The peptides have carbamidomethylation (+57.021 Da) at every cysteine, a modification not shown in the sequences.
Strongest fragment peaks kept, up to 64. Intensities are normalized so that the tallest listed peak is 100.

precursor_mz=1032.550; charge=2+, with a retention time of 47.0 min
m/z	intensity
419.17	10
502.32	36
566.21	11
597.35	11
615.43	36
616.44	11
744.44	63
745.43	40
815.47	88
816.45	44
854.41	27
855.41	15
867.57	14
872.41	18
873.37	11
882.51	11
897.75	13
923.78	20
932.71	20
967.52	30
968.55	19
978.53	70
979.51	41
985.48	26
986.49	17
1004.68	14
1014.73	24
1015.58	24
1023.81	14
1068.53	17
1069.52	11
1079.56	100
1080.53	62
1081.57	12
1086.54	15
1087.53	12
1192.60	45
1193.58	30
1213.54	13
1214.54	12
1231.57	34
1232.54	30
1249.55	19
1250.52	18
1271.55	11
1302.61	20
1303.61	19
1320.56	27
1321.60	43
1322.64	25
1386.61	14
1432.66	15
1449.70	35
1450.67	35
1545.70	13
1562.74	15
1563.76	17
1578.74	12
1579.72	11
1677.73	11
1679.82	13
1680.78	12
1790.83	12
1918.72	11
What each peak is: 1079.56: y_9, 815.47: y_7, 978.53: y_8, 744.44: y_6, 1080.53: y_9 isotope, 1192.60: y_10, 816.45: y_7 isotope, 1321.60: y_11, 979.51: y_8 isotope, 745.43: y_6 isotope, 502.32: y_4, 615.43: y_5, 1449.70: y_12, 1450.67: y_12 isotope, 1231.57: b_11-H2O, 967.52: b_9-H2O, 1193.58: y_10 isotope, 1232.54: b_11-H2O isotope, 1320.56: b_12, 854.41: b_8-H2O, 985.48: b_9, 1322.64: y_11 isotope, 1302.61: b_12-H2O, 932.71: y_16++, 968.55: b_9-H2O isotope, 1249.55: b_11, 1250.52: b_11 isotope, 872.41: b_8, 1563.76: b_14 isotope, 1068.53: b_10-H2O, 986.49: b_9 isotope, 1562.74: b_14, 1432.66: b_13-NH3, 1086.54: b_10, 1023.81: prec-H2O++, 1679.82: y_14, 1545.70: b_14-NH3, 1087.53: b_10 isotope, 1680.78: y_14 isotope, 1578.74: y_13, 873.37: b_8 isotope, 1579.72: y_13 isotope, 616.44: y_5 isotope, 597.35: b_6-H2O or y_5-H2O
Proposed peptide: SILATEQEITYAELNLQK [0.99]
Molecular formula: C91H150N22O32; Bond coverage: 12 of 17; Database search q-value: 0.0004; Termini: one end was not made by the enzyme

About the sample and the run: Sample details: run type: standard; material: synthetic tryptic peptide pool. Run on Orbitrap Fusion ETD, fragmented with CID. Expect fragment mass errors of up to 0.5 m/z. Source: synthetic peptides.